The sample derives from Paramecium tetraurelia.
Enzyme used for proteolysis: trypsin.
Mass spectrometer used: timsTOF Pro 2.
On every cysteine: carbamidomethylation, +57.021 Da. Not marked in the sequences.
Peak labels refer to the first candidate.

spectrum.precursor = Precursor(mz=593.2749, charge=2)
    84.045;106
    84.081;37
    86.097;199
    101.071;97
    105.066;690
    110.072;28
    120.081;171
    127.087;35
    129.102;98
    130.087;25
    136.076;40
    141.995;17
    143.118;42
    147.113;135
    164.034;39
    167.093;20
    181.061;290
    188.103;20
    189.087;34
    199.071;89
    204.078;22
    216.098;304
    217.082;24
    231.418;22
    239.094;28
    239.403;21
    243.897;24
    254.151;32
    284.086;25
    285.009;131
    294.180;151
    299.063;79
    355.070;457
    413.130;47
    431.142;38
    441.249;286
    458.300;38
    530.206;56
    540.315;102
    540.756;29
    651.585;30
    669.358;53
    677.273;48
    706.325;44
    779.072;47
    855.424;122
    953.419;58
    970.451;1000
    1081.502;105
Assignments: 84.045 immonium E-H2O; 84.081 immonium K-NH3; 101.071 immonium Q; 120.081 immonium F; 129.102 y1-H2O; 130.087 y1-NH3; 147.113 y1; 188.103 a2; 199.071 b2-NH3; 216.098 b2; 294.180 y2; 431.142 internal-DGEE; 441.249 y3; 540.315 y4; 540.756 y9-H2O²⁺; 669.358 y5; 855.424 y7; 953.419 y8-NH3; 970.451 y8
Sequences that fit:
1) SQDGEEVFFK (firm)
Modifications: none
Elemental formula: C53H76N12O19
Monoisotopic mass: 1184.5350 Da
Precursor error: +0.2 ppm
Backbone bonds with an ion: 7 of 9
Observed mass: 1184.535 Da
Order not shown by the fragments: S1-Q2, G4-E5